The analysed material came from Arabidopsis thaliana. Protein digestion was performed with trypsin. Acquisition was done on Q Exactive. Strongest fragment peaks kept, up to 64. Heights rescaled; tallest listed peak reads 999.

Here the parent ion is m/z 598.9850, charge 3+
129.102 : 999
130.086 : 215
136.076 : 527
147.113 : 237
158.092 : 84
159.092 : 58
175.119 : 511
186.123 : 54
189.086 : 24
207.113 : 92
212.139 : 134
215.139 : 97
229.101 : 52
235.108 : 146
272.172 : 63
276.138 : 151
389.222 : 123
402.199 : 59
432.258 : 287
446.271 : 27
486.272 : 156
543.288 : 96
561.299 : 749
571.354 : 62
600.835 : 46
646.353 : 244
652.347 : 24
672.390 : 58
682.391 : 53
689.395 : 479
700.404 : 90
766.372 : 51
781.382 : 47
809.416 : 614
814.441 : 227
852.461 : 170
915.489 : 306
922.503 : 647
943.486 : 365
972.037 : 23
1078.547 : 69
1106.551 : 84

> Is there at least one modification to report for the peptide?
No, none to report.

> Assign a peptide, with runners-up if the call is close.
* VRETITNEYKETVGR | very strong

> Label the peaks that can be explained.
136.076 is immonium Y | 158.092 is y1-NH3 | 175.119 is y1 | 215.139 is int. TI | 432.258 is y4 | 486.272 is b4 | 543.288 is y5-H2O | 561.299 is y5 | 682.391 is b6-H2O | 689.395 is y6 | 700.404 is b6 | 814.441 is b7 | 852.461 is y7 | 915.489 is a8 | 943.486 is b8 | 1106.551 is b9

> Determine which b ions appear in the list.
b4, b6, b7, b8 and b9.

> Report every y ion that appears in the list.
y1, y4, y5, y6 and y7.

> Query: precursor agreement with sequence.
With a calculated m/z of 598.9830, the error comes to +3.3 ppm.

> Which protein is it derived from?
Syntaxin-122 (SYP122, Q9SVC2), residues 155 to 169 (other genes whose proteins hold it: 1).